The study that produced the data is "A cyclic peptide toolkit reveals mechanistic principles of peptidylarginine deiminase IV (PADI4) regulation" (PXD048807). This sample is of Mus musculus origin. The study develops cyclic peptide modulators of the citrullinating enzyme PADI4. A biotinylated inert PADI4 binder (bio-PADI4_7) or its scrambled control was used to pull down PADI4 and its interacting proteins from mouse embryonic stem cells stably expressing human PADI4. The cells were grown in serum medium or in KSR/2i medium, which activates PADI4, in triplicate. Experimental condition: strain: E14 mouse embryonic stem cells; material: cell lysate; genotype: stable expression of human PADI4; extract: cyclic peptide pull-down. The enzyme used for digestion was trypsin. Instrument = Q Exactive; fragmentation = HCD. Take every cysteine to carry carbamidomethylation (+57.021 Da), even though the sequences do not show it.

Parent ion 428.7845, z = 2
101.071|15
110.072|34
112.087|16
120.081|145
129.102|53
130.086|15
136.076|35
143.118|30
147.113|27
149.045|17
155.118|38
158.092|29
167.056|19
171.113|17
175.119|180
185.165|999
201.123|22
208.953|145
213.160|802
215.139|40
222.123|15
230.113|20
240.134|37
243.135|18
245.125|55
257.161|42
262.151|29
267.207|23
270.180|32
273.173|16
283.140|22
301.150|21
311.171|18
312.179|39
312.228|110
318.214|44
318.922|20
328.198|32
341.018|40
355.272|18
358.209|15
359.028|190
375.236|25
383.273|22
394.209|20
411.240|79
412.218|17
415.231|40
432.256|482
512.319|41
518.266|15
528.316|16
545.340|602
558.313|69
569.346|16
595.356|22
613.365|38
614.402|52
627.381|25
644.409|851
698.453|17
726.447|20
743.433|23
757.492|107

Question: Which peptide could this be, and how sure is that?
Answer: VLVIGLSR
Posterior probability: 99%

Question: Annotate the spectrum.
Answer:
ion	m/z
y1	175.119
y2	262.151
y3	375.236
y4	432.256
y5	545.340
y5 2+	273.173
y6	644.409
y7	757.492
b2	213.160
b3	312.228
y1-NH3	158.092
y2-NH3	245.125
y3-NH3	358.209
y4-NH3	415.231
y5-NH3	528.316
y6-NH3	627.381
a2	185.165
internal IG-CO	143.118
internal IG	171.113
internal LS	201.123
internal VIG	270.180
immonium R-NH3	112.087

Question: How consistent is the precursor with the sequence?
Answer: Calculation gives m/z 428.7844, hence an error of +0.3 ppm.